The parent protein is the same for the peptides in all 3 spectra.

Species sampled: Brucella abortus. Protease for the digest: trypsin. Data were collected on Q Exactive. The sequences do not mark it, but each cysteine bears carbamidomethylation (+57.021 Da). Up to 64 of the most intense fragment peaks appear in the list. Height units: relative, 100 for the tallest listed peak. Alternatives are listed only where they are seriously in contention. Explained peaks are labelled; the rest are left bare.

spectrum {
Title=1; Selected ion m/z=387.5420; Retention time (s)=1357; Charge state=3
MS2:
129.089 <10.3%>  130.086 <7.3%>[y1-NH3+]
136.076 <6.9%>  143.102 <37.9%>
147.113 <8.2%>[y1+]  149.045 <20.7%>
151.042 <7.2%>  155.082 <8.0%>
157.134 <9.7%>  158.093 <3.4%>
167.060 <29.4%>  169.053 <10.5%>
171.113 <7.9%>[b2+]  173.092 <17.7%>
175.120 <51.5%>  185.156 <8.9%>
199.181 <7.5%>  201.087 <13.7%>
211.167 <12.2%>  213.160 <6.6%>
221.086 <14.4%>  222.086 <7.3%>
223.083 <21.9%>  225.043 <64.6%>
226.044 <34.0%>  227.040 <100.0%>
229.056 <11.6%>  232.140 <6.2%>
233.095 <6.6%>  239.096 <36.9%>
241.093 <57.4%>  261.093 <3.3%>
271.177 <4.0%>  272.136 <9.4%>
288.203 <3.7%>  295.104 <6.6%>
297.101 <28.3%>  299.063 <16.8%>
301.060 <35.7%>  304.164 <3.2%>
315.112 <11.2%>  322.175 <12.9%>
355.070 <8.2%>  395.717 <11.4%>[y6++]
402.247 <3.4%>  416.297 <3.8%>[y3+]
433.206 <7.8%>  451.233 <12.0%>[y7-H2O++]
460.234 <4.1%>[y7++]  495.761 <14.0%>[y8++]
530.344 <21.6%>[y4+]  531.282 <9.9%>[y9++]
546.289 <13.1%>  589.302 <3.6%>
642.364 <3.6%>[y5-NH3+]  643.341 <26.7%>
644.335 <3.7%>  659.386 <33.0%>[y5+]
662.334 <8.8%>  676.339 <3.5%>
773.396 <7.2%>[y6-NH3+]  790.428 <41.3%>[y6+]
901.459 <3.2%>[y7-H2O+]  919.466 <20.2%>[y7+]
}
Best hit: VAAEMENLRK
Est. probability: 99%

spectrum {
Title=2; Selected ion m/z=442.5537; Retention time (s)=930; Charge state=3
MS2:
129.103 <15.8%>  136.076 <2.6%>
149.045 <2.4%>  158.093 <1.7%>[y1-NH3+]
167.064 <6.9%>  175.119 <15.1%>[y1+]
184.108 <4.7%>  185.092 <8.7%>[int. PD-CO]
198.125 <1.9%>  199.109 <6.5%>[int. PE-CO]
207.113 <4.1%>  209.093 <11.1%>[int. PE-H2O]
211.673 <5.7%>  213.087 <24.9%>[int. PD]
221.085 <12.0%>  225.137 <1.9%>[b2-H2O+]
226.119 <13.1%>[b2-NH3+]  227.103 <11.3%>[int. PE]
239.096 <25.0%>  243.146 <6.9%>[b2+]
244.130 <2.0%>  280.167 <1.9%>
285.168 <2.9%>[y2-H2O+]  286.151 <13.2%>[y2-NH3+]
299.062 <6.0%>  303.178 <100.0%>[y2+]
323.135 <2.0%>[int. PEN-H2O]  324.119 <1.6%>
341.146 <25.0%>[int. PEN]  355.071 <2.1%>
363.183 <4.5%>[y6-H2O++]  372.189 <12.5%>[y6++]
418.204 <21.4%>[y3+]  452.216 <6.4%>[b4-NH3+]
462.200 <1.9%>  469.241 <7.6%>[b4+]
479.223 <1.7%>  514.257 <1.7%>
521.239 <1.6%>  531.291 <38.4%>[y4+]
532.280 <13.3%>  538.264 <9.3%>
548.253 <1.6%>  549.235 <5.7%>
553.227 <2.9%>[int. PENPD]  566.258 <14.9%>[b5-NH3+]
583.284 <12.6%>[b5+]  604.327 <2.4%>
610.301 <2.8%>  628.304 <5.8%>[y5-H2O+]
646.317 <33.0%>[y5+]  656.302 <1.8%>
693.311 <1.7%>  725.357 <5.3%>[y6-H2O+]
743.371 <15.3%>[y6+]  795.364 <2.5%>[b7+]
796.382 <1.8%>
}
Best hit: NKPENPDLDQR
Est. probability: 98%

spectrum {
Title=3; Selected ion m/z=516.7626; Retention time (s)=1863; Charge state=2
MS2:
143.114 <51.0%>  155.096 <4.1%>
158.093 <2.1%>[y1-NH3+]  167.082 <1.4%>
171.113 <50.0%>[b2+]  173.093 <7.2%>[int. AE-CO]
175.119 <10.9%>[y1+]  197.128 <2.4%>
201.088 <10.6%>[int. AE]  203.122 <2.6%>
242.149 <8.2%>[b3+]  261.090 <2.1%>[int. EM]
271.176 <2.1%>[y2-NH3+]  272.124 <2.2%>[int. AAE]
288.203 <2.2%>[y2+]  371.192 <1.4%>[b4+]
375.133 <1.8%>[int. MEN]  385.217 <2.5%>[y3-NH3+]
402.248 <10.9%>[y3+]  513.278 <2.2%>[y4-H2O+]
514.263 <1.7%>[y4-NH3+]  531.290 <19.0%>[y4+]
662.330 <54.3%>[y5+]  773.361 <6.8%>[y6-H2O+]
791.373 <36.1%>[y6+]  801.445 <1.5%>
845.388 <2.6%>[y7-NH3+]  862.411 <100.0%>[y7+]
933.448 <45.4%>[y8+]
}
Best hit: VAAEMENLR
Est. probability: 99%

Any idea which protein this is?
Protein GrpE (grpE, Q57FK5).

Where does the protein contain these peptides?
NKPENPDLDQR (6-16), VAAEMENLR (75-83), VAAEMENLRK (75-84).

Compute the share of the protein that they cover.
In residues: 21 of 226, or 9%.